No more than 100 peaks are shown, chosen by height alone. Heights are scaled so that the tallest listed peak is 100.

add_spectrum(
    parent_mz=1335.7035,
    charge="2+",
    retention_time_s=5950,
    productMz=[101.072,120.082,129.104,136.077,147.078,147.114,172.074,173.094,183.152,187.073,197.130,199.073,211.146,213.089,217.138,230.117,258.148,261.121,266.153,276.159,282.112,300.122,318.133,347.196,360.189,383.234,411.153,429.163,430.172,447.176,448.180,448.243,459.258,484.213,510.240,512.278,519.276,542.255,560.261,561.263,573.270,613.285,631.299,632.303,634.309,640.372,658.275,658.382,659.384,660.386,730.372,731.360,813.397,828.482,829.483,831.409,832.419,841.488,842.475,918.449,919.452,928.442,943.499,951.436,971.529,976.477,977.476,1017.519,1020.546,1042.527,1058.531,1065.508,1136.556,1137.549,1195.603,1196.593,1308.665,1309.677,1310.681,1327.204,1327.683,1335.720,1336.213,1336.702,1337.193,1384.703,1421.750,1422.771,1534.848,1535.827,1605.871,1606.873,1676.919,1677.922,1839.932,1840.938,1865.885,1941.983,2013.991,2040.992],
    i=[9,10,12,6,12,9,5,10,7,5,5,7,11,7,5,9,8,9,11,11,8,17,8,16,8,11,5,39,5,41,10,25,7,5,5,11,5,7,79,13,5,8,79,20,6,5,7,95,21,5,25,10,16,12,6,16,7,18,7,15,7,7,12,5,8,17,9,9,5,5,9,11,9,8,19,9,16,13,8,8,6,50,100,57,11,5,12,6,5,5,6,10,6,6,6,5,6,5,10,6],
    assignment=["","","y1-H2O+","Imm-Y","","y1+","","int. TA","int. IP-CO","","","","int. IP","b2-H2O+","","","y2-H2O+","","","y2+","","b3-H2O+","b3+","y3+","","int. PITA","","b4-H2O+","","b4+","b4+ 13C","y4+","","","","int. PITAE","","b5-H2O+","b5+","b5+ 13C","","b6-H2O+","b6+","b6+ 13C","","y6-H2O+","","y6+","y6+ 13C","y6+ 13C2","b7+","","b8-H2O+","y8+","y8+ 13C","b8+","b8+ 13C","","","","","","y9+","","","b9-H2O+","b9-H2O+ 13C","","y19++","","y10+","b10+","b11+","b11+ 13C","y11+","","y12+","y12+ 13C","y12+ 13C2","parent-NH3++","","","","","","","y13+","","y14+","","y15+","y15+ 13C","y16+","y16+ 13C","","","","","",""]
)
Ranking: {"[Acetyl]-STSELAVTYAALILHDDGIPITAEK": "confident"}
Mods: acetylation on the N-terminus; Chemical formula: C119H192N28O41; Intensity explained: 62%; Bonds covered: 20 of 24; Source protein: 60S acidic ribosomal protein P1 (AXG93_1275s1220, A0A176VN31); Residues: 2-26; Organism: Marchantia polymorpha; Precursor neutral mass: 2669.392 Da; Stretches of unproven order: S1-S3, G18-I19, P20-I21

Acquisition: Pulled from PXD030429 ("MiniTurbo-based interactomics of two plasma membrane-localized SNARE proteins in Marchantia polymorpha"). Organism of origin: Marchantia polymorpha. Proteolysis: trypsin. Acquisition: HCD on Q Exactive.